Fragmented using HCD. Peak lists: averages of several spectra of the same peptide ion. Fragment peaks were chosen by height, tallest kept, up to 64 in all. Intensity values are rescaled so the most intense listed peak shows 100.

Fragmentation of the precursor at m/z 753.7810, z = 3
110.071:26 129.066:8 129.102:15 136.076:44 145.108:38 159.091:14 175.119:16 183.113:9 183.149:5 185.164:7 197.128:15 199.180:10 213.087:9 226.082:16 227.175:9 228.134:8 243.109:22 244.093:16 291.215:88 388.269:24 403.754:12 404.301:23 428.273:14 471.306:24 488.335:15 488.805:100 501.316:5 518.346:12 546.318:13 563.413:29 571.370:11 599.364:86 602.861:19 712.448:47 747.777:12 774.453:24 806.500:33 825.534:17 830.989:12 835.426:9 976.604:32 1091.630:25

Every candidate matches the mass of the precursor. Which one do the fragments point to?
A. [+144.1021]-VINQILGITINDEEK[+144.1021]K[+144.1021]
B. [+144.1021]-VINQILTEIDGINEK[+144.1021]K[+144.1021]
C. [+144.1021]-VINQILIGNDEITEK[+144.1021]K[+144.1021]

Choice B, [+144.1021]-VINQILTEIDGINEK[+144.1021]K[+144.1021]. Matched b and y ions stand at 8 for A, 15 for B and 8 for C.

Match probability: 99%
Peaks accounted for:
ion	m/z
whole tag	145.108
int. IL-CO	199.180
int. NE-H2O	226.082
int. IL	227.175
int. IN	228.134
int. NQ	243.109
int. NE	244.093
y1	291.215
y4 2+	403.754
b3	471.306
y6 2+	488.805
y7 2+	546.318
y2	563.413
a4	571.370
b4	599.364
y8 2+	602.861
b5	712.448
prec-H2O 3+	747.777
y11 2+	774.453
y4	806.500
b6	825.534
y12 2+	830.989
y6	976.604
y7	1091.630